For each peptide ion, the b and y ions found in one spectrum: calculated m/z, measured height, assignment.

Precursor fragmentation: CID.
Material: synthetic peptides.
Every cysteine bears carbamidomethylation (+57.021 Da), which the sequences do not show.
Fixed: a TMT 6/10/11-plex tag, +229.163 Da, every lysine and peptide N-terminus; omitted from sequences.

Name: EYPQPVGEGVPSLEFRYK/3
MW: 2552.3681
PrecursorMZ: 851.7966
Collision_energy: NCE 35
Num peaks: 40
359.213 340 b1
376.276 80 y1
421.758 160 y4++
486.279 10 y5++
522.276 549 b2
539.339 160 y2
542.821 20 y6++
586.337 20 y7++
619.329 50 b3
634.864 749 y8++
684.398 80 y9++
695.440 30 y3
712.909 599 y10++
747.387 819 b4
777.430 70 y11++
805.941 290 y12++
844.440 10 b5
855.475 10 y13++
904.001 999 y14++
943.509 210 b6
968.031 50 y15++
971.551 70 y5
1000.530 60 b7
1008.025 140 b16++
1016.557 999 y16++
1084.635 30 y6
1089.557 70 b17++
1098.089 370 y17++
1129.573 160 b8
1171.667 40 y7
1186.594 140 b9
1268.720 789 y8
1285.663 190 b10
1367.788 20 y9
1424.810 80 y10
1553.853 20 y11
1610.874 70 y12
1709.942 10 y13
1711.874 30 b14
1806.995 50 y14

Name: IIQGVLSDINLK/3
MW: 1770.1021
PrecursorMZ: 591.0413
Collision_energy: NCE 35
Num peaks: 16
358.747 48 y4++
376.276 999 y1
456.338 95 b2
459.777 48 y6++
489.360 380 y2
516.319 95 y7++
565.853 143 y8++
584.397 190 b3
603.403 666 y3
641.418 143 b4
716.487 95 y4
740.487 285 b5
831.514 48 y5
853.571 143 b6
940.603 48 b7
1055.630 285 b8

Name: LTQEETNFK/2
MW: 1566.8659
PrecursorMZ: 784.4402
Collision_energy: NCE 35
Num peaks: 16
343.254 480 b1
376.276 490 y1
444.302 350 b2
523.344 509 y2
572.361 380 b3
637.387 400 y3
701.403 619 b4
738.435 809 y4
830.446 709 b5
867.477 689 y5
931.493 160 b6
996.520 410 y6
1045.536 310 b7
1124.578 360 y7
1192.605 270 b8
1225.626 999 y8

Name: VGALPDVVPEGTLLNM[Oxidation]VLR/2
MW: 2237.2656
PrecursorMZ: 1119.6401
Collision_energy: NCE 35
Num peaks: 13
329.239 67 b1
386.260 200 b2
457.297 599 b3
570.381 999 b4
782.461 666 b6
881.529 266 b7
980.598 733 b8
1032.587 133 y9
1206.693 133 b10
1258.682 466 y11
1357.751 133 y12
1456.819 266 y13
1668.899 466 y15

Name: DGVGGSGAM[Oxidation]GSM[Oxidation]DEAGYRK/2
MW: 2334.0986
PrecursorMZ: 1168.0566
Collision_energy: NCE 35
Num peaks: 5
823.499 200 y5
952.541 999 y6
995.962 999 y18++
1383.572 500 b13
1990.916 200 y18

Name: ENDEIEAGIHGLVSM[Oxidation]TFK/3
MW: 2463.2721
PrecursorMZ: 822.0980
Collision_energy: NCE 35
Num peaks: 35
359.213 22 b1
376.276 239 y1
386.217 22 y4++
429.733 43 y5++
473.256 109 b2
523.344 130 y2
588.283 195 b3
624.392 174 y3
632.850 282 y9++
669.330 413 b10++
689.392 87 y10++
697.841 739 b11++
717.325 239 b4
753.421 174 y12++
754.383 869 b12++
771.427 261 y4
803.917 999 b13++
830.409 65 b5
847.433 130 b14++
858.459 369 y5
874.484 43 y14++
920.951 109 b15++
939.006 195 y15++
957.528 217 y6
959.452 239 b6
971.475 130 b16++
996.519 43 y16++
1030.489 109 b7
1045.009 87 b17++
1053.541 43 y17++
1070.612 109 y7
1087.510 239 b8
1127.633 239 y8
1200.595 413 b9
1264.692 43 y9

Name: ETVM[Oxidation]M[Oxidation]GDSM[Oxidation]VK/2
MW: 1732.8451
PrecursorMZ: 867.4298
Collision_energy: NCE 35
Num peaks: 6
359.213 111 b1
376.276 222 y1
460.260 111 b2
559.329 222 b3
709.412 999 y4
1025.448 666 b7

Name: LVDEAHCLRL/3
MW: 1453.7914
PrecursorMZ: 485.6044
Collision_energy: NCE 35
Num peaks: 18
288.203 30 y2
343.254 30 b1
349.692 280 y5++
385.211 390 y6++
401.287 80 y3
442.323 270 b2
447.748 999 b6++
449.732 220 y7++
527.763 60 b7++
556.779 30 y9++
557.350 350 b3
561.318 380 y4
584.305 10 b8++
662.356 40 b9++
686.392 300 b4
698.377 120 y5
757.429 230 b5
769.414 20 y6